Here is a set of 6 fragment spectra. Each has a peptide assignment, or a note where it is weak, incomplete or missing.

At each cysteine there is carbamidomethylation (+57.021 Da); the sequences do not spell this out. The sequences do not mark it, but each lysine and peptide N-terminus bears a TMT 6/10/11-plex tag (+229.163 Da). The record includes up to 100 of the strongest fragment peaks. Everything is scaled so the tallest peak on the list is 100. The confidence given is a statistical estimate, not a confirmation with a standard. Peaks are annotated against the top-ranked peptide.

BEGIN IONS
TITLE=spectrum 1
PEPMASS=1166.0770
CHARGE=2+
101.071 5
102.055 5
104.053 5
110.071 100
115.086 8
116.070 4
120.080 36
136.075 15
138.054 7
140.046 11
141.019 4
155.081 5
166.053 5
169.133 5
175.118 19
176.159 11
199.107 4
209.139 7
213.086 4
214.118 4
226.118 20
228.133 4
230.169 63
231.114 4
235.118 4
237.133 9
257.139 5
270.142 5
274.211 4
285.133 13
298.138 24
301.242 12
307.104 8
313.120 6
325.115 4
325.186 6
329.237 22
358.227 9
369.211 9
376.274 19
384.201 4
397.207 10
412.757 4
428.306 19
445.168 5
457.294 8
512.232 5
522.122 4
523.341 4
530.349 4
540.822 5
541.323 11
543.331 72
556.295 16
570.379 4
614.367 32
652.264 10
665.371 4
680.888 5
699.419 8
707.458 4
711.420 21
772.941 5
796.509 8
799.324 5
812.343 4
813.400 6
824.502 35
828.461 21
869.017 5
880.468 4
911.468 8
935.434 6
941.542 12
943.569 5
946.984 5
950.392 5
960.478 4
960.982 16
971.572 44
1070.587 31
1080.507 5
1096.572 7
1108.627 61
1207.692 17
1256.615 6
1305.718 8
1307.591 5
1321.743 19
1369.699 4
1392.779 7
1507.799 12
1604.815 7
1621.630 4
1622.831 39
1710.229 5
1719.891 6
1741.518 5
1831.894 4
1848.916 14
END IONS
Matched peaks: 313.120 is y_2 +MY, 329.237 is b_1 +V, 428.306 is b_2 +V, 543.331 is b_3 +D, 614.367 is b_4 +A, 711.420 is b_5 +P, 824.502 is b_6 +I, 971.572 is b_7 +F, 1108.627 is b_8 +H, 1207.692 is b_9 +V, 1321.743 is b_10 +N, 1392.779 is b_11 +A, 1507.799 is b_12 +D, 1622.831 is b_13 +D, 1719.891 is b_14 +P, 1848.916 is b_15 +E, 960.478 is b_16 2+ +A, 1604.815 is b_13-H2O, 1831.894 is b_15-NH3, 301.242 is a_1, 796.509 is a_6, 209.139 is internal-HV-CO, 213.086 is internal-DP, 214.118 is internal-VN, 231.114 is internal-VM, 237.133 is internal-HV, 257.139 is internal-FH-CO, 285.133 is internal-FH, 298.138 is internal-PEA, 384.201 is internal-FHV, 397.207 is internal-DAPI, 102.055 is Imm-E, 104.053 is Imm-M, 110.071 is Imm-H, 120.080 is Imm-F, 136.075 is Imm-Y, 230.169 is cleaved tag
Assignment: VVDAPIFHVNADDPEAVMY 0.99

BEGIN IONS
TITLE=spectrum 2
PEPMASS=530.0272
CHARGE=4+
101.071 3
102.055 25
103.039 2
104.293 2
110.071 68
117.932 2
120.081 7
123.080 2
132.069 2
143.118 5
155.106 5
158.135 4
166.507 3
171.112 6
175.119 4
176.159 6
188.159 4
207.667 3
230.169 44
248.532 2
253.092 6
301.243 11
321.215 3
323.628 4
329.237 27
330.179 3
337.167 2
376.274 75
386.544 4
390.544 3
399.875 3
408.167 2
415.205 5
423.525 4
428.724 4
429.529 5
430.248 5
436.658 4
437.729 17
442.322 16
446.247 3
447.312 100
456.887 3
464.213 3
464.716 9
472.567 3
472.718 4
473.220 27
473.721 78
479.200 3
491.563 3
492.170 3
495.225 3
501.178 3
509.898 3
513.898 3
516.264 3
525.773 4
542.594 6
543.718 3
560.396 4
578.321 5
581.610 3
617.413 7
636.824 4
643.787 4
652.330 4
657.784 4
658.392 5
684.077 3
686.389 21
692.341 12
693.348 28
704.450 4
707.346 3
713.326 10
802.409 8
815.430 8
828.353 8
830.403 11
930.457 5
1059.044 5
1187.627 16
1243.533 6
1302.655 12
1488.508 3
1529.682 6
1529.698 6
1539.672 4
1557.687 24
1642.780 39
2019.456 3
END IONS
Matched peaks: nothing assigned
Assignment: unknown

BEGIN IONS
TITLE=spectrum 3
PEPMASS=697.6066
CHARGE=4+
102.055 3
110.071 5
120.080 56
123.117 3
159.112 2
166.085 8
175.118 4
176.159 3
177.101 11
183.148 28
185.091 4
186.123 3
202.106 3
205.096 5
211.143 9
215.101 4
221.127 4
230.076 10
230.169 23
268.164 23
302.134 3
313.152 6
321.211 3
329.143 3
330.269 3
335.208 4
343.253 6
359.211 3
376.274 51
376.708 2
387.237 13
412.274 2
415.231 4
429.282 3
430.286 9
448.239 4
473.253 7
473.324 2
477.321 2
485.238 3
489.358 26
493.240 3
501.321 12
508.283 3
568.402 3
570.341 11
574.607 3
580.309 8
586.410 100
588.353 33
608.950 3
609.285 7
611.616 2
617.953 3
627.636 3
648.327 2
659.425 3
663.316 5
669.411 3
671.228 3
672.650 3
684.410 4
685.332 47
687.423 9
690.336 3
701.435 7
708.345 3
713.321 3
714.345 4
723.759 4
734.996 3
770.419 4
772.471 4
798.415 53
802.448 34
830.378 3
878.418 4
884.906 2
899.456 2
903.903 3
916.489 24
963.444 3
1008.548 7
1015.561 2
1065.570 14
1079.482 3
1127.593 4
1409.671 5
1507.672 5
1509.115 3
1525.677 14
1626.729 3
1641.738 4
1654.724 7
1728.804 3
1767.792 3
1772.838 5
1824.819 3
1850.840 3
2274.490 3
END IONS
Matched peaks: 376.274 is y_1 +K, 489.358 is y_2 +L, 586.410 is y_3 +P, 701.435 is y_4 +D, 772.471 is y_5 +A, 830.378 is y_12 2+, 1772.838 is y_13 +L, 343.253 is b_1 +L, 430.286 is b_2 +S, 501.321 is b_3 +A, 588.353 is b_4 +S, 687.423 is b_5 +V, 802.448 is b_6 +D, 916.489 is b_7 +N, 1015.561 is b_8 +V, 1525.677 is b_12, 1654.724 is b_13 +E, 1767.792 is b_14 +L, 568.402 is y_3-H2O, 684.410 is y_4-NH3, 1641.738 is y_12-H2O, 878.418 is y_13-NH3 2+, 412.274 is b_2-H2O, 570.341 is b_4-H2O, 669.411 is b_5-H2O, 899.456 is b_7-NH3, 1507.672 is b_12-H2O, 1850.840 is b_15-H2O, 473.324 is a_3, 659.425 is a_5, 1626.729 is a_13, 183.148 is internal-PL-CO, 211.143 is internal-PL, 215.101 is internal-VD, 230.076 is internal-DN, 302.134 is internal-SVD, 329.143 is internal-VDN, 102.055 is Imm-E, 120.080 is Imm-F, 230.169 is cleaved tag
Assignment: LSASVDNVLEDDELTFADPLK plus a potassium ion in place of a proton (+37.956 Da), site not determined 0.90

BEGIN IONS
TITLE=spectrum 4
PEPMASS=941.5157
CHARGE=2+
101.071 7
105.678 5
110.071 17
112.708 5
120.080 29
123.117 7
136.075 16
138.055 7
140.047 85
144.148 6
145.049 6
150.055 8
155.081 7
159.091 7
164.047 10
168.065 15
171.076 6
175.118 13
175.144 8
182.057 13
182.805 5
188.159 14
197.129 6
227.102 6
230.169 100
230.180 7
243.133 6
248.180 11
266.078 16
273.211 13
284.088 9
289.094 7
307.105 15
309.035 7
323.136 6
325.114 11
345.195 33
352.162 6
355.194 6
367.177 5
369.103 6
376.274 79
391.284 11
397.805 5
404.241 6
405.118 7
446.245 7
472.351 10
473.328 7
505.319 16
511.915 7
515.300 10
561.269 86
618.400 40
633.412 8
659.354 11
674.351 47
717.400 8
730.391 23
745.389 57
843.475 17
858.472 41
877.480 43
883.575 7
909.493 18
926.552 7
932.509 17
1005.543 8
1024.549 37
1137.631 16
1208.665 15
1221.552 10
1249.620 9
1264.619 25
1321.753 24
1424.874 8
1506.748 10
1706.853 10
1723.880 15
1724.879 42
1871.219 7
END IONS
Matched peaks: 376.274 is y_1 +K, 505.319 is y_2 +E, 618.400 is y_3 +I, 877.480 is y_6 +GSD, 1024.549 is y_7 +F, 1137.631 is y_8 +L, 1208.665 is y_9 +A, 1321.753 is y_10 +L, 345.195 is b_1 +D, 446.245 is b_2 +T, 561.269 is b_3 +N(deam), 674.351 is b_4 +L, 745.389 is b_5 +A, 858.472 is b_6 +L, 1005.543 is b_7 +F, 1264.619 is b_10 +GSD, 1506.748 is b_12 +IE, 717.400 is a_5, 932.509 is precursor-H2O 2+, 243.133 is internal-IE, 120.080 is Imm-F, 230.169 is cleaved tag
Assignment: DTN(deam)LALFGSDIEK 0.99

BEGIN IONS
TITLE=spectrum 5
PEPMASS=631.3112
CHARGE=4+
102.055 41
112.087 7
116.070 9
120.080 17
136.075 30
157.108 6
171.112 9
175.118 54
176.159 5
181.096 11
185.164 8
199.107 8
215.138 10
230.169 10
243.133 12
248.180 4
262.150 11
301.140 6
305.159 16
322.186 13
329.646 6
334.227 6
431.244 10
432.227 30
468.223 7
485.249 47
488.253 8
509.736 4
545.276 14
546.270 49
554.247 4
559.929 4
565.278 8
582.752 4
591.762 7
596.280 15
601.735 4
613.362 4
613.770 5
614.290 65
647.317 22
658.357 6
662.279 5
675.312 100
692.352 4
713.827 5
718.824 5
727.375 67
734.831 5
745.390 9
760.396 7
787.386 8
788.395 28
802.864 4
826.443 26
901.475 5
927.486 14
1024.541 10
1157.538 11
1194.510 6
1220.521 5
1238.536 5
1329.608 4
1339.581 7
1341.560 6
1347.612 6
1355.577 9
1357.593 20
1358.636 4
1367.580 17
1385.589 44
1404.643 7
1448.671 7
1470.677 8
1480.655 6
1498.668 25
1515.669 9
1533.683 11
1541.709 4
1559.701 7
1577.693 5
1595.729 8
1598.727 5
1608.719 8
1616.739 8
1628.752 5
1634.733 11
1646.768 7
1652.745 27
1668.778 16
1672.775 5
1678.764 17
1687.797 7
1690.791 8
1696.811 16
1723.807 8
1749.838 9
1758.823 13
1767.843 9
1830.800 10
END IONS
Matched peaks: 175.118 is y_1 +R, 322.186 is y_2 +F, 485.249 is y_3 +Y, 614.290 is y_4 +E, 727.375 is y_5 +I, 826.443 is y_6 +V, 927.486 is y_7 +T, 1024.541 is y_8 +P, 432.227 is b_2 +SD, 546.270 is b_3 +N, 675.312 is b_4 +E, 788.395 is b_5 +L, 901.475 is b_6 +L, 1385.589 is b_10, 1498.668 is b_11 +L, 1595.729 is b_12 +P, 157.108 is y_1-H2O, 305.159 is y_2-NH3, 468.223 is y_3-NH3, 596.280 is y_4-H2O, 802.864 is y_13-NH3 2+, 1238.536 is b_9-H2O, 1367.580 is b_10-H2O, 1678.764 is b_13-H2O, 647.317 is a_4, 760.396 is a_5, 1470.677 is a_11, 171.112 is internal-PT-CO, 181.096 is internal-PT-H2O, 199.107 is internal-PT, 215.138 is internal-EL-CO, 243.133 is internal-EL, 102.055 is Imm-E, 112.087 is Imm-R-NH3, 120.080 is Imm-F, 136.075 is Imm-Y, 230.169 is cleaved tag
Assignment: SDNELLETSELPTVIEYFR with a potassium ion in place of a proton (+37.956 Da) (unlocalised) 0.90

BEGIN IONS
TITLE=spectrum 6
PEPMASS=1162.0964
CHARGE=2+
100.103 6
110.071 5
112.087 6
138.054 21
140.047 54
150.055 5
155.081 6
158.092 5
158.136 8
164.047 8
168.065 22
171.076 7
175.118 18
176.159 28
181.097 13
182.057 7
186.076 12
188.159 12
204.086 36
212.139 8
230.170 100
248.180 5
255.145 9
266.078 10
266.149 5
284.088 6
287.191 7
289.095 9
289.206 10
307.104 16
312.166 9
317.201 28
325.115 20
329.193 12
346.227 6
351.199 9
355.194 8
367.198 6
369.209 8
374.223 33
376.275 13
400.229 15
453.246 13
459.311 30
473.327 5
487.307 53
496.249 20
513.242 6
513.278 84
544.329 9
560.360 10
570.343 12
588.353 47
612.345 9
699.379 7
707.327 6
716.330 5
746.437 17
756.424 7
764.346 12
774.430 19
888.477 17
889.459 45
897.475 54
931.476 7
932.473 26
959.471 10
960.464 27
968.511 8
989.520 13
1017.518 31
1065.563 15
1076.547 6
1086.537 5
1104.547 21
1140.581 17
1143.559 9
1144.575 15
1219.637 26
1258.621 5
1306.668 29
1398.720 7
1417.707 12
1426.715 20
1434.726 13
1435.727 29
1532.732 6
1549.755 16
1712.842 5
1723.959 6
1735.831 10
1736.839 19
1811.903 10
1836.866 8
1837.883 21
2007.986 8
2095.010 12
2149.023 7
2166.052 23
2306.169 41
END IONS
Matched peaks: 175.118 is y_1 +R, 329.193 is y_3 +GP, 513.278 is y_5 +PS, 612.345 is y_6 +V, 699.379 is y_7 +S, 897.475 is y_9 +PT, 968.511 is y_10 +A, 1065.563 is y_11 +P, 1219.637 is y_13 +GP, 1306.668 is y_14 +S, 1434.726 is y_15 +Q, 1549.755 is y_16 +N(deam), 1735.831 is y_17 +W, 1836.866 is y_18 +T, 317.201 is b_1 +S, 374.223 is b_2 +G, 487.307 is b_3 +L, 588.353 is b_4 +T, 774.430 is b_5 +W, 889.459 is b_6 +N(deam), 1017.518 is b_7 +Q, 1104.547 is b_8 +S, 1258.621 is b_10 +GP, 1426.715 is b_12 +PA, 158.092 is y_1-NH3, 255.145 is y_2-NH3, 312.166 is y_3-NH3, 496.249 is y_5-NH3, 1417.707 is y_15-NH3, 1532.732 is y_16-NH3, 570.343 is b_4-H2O, 756.424 is b_5-H2O, 1086.537 is b_8-H2O, 1143.559 is b_9-H2O, 289.206 is a_1, 346.227 is a_2, 459.311 is a_3, 560.360 is a_4, 746.437 is a_5, 989.520 is a_7, 1076.547 is a_8, 1398.720 is a_12, 155.081 is internal-GP, 266.149 is internal-PPA, 367.198 is internal-PAPT, 112.087 is Imm-R-NH3, 230.170 is cleaved tag, 1736.839 is y_17 isotope
Assignment: SGLTWN(deam)QSGPPAPTSVPSGPR 0.90 / SGLTWNQ(deam)SGPPAPTSVPSGPR 0.05

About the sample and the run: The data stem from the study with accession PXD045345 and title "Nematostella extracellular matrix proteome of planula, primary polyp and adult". Sample organism: Nematostella vectensis. Digestion enzyme: trypsin. Measured on Q Exactive.